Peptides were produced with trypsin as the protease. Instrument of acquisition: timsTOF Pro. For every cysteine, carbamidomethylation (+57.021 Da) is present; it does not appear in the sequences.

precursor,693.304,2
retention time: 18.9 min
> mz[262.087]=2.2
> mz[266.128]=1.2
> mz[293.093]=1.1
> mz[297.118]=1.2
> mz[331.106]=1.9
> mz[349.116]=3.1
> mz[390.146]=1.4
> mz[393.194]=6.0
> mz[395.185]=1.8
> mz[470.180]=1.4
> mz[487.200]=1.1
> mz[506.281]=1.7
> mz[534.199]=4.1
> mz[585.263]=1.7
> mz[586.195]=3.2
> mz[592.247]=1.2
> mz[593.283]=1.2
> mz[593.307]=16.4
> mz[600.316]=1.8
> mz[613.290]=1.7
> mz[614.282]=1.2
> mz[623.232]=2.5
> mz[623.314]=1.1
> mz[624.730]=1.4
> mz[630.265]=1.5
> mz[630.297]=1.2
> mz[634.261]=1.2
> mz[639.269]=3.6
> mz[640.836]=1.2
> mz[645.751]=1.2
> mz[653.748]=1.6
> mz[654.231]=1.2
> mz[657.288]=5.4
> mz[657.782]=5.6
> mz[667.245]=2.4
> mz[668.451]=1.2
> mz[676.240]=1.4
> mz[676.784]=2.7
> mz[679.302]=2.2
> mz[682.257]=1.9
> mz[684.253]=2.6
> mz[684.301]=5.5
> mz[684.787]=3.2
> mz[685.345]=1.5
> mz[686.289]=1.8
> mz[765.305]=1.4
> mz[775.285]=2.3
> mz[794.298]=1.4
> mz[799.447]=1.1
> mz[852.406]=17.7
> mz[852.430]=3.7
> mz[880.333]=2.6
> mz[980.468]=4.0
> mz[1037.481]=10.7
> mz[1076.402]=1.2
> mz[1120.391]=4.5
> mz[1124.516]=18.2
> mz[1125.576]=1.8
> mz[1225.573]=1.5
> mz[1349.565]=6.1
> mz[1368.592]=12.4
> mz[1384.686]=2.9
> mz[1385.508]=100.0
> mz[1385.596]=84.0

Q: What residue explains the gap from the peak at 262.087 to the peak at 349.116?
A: The interval measures 87.029 and matches serine (S), residue mass 87.032.

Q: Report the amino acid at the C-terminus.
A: That is arginine (R).

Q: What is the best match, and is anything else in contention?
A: CTSGQCVSISMR
Probability: 99%

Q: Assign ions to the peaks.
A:
m/z 1385.596: p
m/z 1124.516: y10
m/z 852.406: y7
m/z 593.307: y5
m/z 1037.481: y9
m/z 393.194: y3
m/z 684.301: p-18^2
m/z 534.199: b5
m/z 980.468: y8
m/z 684.787: p-17^2
m/z 349.116: b3
m/z 880.333: b8
m/z 775.285: b7-18
m/z 262.087: b2
m/z 331.106: b3-18
m/z 506.281: y4
m/z 613.290: y11^2
m/z 1225.573: y11